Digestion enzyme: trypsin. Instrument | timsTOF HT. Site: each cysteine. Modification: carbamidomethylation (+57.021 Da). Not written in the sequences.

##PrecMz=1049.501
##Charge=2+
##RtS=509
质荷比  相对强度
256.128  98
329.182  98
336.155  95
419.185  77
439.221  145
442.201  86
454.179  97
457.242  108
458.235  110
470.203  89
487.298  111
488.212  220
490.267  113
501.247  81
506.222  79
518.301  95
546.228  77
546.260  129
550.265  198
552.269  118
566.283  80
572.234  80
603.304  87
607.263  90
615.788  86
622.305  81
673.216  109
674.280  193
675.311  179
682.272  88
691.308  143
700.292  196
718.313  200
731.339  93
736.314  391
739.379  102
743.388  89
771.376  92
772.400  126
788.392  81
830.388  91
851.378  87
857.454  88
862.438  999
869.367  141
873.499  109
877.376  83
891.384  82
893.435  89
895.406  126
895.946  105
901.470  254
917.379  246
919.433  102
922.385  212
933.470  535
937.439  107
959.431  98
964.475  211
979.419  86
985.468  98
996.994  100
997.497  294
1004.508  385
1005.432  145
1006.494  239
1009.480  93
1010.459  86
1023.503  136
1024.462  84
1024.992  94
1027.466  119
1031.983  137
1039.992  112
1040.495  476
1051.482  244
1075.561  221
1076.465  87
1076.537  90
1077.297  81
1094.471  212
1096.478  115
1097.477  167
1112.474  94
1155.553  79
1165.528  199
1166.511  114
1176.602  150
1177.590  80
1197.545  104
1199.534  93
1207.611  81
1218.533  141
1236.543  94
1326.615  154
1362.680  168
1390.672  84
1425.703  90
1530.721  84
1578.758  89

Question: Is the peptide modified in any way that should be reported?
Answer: Nope.

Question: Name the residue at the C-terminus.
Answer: Arginine, written R.

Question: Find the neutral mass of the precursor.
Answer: By the relation M = (m/z − 1.00728) × 2, M is 2096.987 Da.

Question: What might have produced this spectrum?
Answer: GPYTSTEWTAAAPYDQIAR
Certainty: 95%

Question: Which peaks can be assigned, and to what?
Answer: y4 (487.298), y7 (862.438), y8 (933.470), y9 (1004.508), y10 (1075.561), y11 (1176.602), y12 (1362.680), b4 (419.185), b5 (506.222), b6 (607.263), b7 (736.314), b8 (922.385), b10 (1094.471), b11 (1165.528), b12 (1236.543), b5-H2O (488.212), b7-H2O (718.313), b9-H2O (1005.432), b10-H2O (1076.465), b12-H2O (1218.533), p-H2O 2+ (1040.495)

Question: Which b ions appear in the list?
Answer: b4, b5, b6, b7, b8, b10, b11 and b12.

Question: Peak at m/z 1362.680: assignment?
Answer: At m/z 1362.680 the ion is y12, which denotes the last 12 residues (WTAAAPYDQIAR), charge 1+.